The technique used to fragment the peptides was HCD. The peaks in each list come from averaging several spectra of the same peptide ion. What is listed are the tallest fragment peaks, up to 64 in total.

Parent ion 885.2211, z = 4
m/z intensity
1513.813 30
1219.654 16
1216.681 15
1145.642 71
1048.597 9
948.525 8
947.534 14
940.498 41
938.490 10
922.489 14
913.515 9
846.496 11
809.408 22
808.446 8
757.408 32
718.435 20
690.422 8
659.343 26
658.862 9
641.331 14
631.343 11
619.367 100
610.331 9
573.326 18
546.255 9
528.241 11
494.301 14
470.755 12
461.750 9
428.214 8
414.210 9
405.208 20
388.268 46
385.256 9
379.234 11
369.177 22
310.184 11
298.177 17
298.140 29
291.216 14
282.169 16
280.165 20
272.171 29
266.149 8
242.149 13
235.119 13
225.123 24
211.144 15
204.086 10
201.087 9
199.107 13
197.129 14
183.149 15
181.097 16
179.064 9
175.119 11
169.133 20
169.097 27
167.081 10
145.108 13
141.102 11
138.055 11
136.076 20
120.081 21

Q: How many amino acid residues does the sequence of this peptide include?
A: 31 residues.

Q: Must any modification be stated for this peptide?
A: Yes; an iTRAQ 4-plex tag on the N-terminus and phosphorylation on S10.

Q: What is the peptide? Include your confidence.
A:
  [iTRAQ4plex]-HPPSYTLPLS[Phospho]PVLSPTLPAEAPTTQVPHLPR - 95%

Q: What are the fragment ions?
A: 619.367 = y5, 1145.642 = y10, 940.498 = b7, 272.171 = y2, 298.140 = int. PAE, 169.097 = int. PA, 659.343 = int. PPSYTL, 809.408 = b6-H2O, 369.177 = int. PAEA, 280.165 = int. LSP-H2O, 405.208 = b6-H2O(2+), 169.133 = int. PV-CO, 136.076 = Imm-Y, 718.435 = y6, 573.326 = y10(2+), 298.177 = int. LSP, 1219.654 = b10-H3PO4, 181.097 = int. PT-H2O, 282.169 = b1, 211.144 = int. LP, 1216.681 = y11, 183.149 = int. LP-CO, 922.489 = b7-H2O, 947.534 = y8, 494.301 = int. PVLSP, 197.129 = int. PV, 145.108 = whole tag, 199.107 = int. PT, 235.119 = int. PH, 470.755 = b7(2+), 175.119 = y1, 846.496 = y7, 310.184 = y5(2+), 141.102 = int. PA-CO, 201.087 = int. AE, 414.210 = b6(2+), 610.331 = b10-H3PO4(2+), 385.256 = y3, 546.255 = int. PPSYT, 1048.597 = y9, 461.750 = b7-H2O(2+), 658.862 = b11-H3PO4(2+), 428.214 = int. PTTQ, 808.446 = b14-H3PO4(2+), 948.525 = y8 isotope

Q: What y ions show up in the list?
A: y1, y2, y3, y5, y6, y7, y8, y9, y10 and y11.